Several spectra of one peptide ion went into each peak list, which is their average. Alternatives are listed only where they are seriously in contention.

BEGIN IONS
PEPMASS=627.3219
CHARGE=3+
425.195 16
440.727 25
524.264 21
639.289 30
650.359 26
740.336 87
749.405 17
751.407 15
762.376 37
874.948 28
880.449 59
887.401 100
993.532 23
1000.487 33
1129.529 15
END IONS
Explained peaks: y3 at 425.195; y4 at 524.264; y5 at 639.289; y6 at 740.336; y7 at 887.401; y8 at 1000.487; y9 at 1129.529; y13^2 at 762.376; y15^2 at 874.948; b6 at 650.359; b7 at 751.407; b8 at 880.449; b8^2 at 440.727; b9 at 993.532
Peptide matches:
#1 MPKPPVTELFTDVYDK 99%
Elemental formula: C87H134N18O26S
Calculated mass: 1878.9437 Da
Bond coverage: 10 of 15
Order taken from the database: P2-K3, P4-V6, Y14-K16

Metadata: Species sampled: Zea mays. Peptide fragmentation: CID.